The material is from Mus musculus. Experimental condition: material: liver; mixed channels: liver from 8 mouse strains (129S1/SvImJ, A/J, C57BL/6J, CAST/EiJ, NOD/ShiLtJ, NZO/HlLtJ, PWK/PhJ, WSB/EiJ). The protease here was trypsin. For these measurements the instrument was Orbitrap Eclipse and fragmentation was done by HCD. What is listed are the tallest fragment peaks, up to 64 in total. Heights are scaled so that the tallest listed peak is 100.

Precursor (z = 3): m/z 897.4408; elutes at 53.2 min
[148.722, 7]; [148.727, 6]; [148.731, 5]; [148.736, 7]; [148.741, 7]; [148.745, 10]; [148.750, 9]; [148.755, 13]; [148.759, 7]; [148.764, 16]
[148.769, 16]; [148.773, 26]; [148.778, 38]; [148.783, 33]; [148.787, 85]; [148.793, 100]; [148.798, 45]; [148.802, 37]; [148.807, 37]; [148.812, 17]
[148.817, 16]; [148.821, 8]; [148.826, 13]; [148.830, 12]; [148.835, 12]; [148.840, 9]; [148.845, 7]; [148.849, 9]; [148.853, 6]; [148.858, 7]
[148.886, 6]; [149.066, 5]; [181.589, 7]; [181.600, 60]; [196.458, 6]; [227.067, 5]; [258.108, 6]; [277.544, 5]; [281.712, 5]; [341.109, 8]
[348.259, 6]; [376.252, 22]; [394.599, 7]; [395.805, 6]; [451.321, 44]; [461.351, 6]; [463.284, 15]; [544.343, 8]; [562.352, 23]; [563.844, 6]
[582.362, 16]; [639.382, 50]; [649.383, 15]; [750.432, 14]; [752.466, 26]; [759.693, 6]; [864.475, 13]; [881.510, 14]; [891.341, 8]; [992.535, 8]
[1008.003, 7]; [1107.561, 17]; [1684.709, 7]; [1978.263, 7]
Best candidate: (+304.21)-ASVSTNQDTDENDQELGMK(+304.21) - 99%
Calculated monoisotopic mass: 2689.2998 Da | Share of listed intensity explained: 27% | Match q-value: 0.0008 | Source protein: 182 kDa tankyrase-1-binding protein (Tnks1bp1, P58871) | Residues: 886-904 | Organism: Mus musculus | Precursor neutral mass: 2689.301 Da
Annotation: 639.382 (y3), 451.321 (y1), 752.466 (y4), 562.352 (b3), 376.252 (b1), 1107.561 (b8), 582.362 (y2), 649.383 (b4), 463.284 (b2), 750.432 (b5), 881.510 (y5), 864.475 (b6), 544.343 (b3-H2O), 992.535 (b7), 348.259 (a1)